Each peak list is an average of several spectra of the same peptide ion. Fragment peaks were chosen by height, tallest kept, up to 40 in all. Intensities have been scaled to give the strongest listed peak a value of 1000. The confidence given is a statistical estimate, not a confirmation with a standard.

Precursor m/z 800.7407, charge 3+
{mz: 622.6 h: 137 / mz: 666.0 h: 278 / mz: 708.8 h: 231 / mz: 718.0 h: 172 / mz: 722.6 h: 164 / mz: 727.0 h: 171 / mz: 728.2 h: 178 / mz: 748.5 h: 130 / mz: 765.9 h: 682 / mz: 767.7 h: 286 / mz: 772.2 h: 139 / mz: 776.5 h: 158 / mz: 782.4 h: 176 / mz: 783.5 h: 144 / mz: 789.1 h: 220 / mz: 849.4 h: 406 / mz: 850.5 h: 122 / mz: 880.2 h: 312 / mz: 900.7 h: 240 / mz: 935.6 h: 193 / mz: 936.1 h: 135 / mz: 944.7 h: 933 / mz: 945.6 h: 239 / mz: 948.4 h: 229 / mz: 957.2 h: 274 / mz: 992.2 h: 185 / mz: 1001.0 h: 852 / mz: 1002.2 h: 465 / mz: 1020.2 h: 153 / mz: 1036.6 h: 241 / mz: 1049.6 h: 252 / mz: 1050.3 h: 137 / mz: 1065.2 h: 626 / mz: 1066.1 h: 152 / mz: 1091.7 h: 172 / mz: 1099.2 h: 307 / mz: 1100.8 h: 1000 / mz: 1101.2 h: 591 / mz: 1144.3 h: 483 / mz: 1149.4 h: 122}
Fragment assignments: 1100.8 y22(2+) | 944.7 y18(2+) | 1001.0 y19(2+) | 1065.2 y21(2+) | 1144.3 y23(2+) | 849.4 y8 | 880.2 y17(2+) | 1099.2 b22(2+) | 666.0 y13(2+) | 1049.6 y10 or b21(2+) | 1036.6 y20(2+) | 948.4 y9 | 718.0 b15-H2O(2+) | 727.0 b15(2+) | 722.6 y14(2+) | 776.5 b16(2+) | 772.2 y15(2+) | 622.6 y12(2+) | 748.5 y7 | 850.5 y8 M+1
Peptide call: ISAGAIEESVLSHGTVTDC[+57.0215]AVVGK (prob. 99%)
Modified residues: carbamidomethylation on C19
Bonds covered: 15 of 23
Protein: Acyl-CoA synthetase short-chain family member 3, mitochondrial (Acss3, A0A0G2K047)
Organism: Rattus norvegicus
Residues whose order the peaks leave open: E8-S9, H13-T15, D18-V22, G23-K24

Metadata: The biological source of the sample is Rattus norvegicus. Peptide fragmentation: CID. Fragment tolerance: 0.5 m/z.